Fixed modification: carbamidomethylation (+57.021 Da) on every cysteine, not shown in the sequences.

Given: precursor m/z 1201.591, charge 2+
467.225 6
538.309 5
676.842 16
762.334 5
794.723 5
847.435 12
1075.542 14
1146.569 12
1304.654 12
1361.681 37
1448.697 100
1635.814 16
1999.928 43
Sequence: FGVVYSDSVSGSAAEVGCVGEVVK
Estimated probability: 0.90
Explained intensity: 81%; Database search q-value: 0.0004
Peak labels: y15 at 1448.697, y20 at 1999.928, y14 at 1361.681, y10 at 1075.542, y11 at 1146.569, y8 at 847.435, y13 at 1304.654

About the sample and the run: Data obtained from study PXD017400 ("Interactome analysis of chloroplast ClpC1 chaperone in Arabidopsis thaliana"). The sample was prepared from Arabidopsis thaliana. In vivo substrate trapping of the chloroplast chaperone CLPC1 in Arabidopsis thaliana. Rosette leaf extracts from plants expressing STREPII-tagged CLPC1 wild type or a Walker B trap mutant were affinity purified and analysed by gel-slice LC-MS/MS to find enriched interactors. Conditions of this sample: material: rosette leaf, StrepTactin affinity eluate. Digestion protease: trypsin. Measurements were performed with Q Exactive as the instrument.